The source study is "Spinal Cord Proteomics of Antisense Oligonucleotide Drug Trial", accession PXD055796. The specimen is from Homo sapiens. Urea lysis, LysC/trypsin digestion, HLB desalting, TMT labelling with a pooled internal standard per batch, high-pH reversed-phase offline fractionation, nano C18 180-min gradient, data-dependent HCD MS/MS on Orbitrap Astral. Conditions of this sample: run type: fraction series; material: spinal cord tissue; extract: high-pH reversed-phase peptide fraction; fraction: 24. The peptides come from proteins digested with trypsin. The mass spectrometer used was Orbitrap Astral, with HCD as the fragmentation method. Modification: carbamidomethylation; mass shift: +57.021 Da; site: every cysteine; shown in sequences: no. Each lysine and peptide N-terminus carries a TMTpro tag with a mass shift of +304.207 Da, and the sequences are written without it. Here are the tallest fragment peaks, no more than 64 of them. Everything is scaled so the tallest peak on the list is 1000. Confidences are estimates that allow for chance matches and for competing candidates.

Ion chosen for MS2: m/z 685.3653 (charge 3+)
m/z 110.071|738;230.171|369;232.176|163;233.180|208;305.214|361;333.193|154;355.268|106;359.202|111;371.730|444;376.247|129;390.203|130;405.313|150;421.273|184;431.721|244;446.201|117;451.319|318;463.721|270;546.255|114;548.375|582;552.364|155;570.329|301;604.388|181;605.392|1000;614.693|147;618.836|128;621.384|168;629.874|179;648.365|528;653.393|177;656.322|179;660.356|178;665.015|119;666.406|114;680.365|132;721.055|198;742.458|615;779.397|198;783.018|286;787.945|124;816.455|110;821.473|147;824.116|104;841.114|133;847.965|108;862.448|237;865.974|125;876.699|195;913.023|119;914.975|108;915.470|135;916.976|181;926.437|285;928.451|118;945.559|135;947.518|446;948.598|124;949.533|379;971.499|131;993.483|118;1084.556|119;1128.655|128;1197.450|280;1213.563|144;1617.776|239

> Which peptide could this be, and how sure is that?
AGTNMM[+15.9949]MVGVHGPK (confidence 0.99)

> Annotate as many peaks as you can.
y3 (605.392); imm(H) (110.071); y4 (742.458); y2 (548.375); b4 (648.365); y4 2+ (371.730); intact tag (305.214); y1 (451.319); b6 (926.437); b5 (779.397); y5 2+ (421.273); b9 (1213.563); b1 (376.247); y8 (1128.655); b7-CH4SO (993.483)